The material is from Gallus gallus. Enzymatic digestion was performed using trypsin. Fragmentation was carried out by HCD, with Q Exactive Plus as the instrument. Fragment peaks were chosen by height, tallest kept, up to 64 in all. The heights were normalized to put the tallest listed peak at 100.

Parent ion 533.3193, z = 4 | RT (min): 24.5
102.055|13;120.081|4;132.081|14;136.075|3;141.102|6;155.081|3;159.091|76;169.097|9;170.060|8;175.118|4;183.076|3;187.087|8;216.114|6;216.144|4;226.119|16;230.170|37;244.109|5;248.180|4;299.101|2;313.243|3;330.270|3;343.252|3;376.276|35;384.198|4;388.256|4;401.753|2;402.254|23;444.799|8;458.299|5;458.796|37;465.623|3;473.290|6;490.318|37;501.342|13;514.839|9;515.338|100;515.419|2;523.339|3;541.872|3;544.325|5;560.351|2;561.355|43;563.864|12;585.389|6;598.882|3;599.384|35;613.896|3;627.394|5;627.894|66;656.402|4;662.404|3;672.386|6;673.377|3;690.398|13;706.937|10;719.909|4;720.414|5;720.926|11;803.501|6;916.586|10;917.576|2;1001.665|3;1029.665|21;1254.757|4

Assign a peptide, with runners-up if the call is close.
(+229.16)-K(+229.16)SELLPAGWEANK(+229.16), confident, 99%

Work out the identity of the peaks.
E immonium = 102.055, internal-PA-28 = 141.102, W immonium = 159.091, internal-PA = 169.097, internal-GW-28 = 216.114, internal-PAG = 226.119, tag ion = 230.170, internal-GW = 244.109, y1 = 376.276, b3(2+) = 402.254, b4(2+) = 458.796, y2-17 = 473.290, y2 = 490.318, b5(2+) = 515.338, y3-17 = 544.325, y3 = 561.355, b6(2+) = 563.864, b7(2+) = 599.384, b8(2+) = 627.894, y4-18 = 672.386, y4-17 = 673.377, y4 = 690.398, b9(2+) = 720.926, b3 = 803.501, b4 = 916.586, b5 = 1029.665